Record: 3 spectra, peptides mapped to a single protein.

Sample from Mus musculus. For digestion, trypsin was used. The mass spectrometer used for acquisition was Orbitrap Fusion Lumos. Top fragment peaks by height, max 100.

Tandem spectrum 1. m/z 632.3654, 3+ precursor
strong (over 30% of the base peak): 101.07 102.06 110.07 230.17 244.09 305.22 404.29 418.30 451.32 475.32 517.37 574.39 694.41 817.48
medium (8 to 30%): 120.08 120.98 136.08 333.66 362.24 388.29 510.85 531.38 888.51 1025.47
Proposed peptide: [+304.2071]-GLVQDAEAINEK[+304.2071] [99%]
What each peak is:
101.07,immonium Q
102.06,immonium E
244.09,QD internal
305.22,intact tag
362.24,b1
451.32,y1
475.32,b2
574.39,b3
694.41,y3
817.48,b5
888.51,b6

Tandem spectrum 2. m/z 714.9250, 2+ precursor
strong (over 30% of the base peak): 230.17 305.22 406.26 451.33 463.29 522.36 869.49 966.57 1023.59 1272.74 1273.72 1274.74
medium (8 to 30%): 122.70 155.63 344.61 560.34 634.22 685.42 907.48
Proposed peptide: [+304.2071]-TGPPSYAK[+304.2071] [99%]
What each peak is:
305.22,intact tag
406.26,b1
451.33,y1
463.29,b2
522.36,y2
560.34,b3
685.42,y3
869.49,y5
907.48,b6
966.57,y6
1023.59,y7

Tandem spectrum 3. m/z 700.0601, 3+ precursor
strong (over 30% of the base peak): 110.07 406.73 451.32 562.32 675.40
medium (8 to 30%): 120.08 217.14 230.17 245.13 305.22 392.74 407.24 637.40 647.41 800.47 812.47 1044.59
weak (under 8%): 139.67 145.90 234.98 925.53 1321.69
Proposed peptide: [+304.2071]-QELHLEPFYWK[+304.2071] [99%]
What each peak is:
110.07,immonium H
120.08,immonium F
217.14,PF-CO internal
245.13,PF internal
305.22,intact tag
406.73,b4^2
451.32,y1
562.32,b2
637.40,y2
647.41,a3
675.40,b3
800.47,y3
812.47,b4
1044.59,y5

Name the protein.
Laminin subunit alpha-2 (Lama2, Q60675).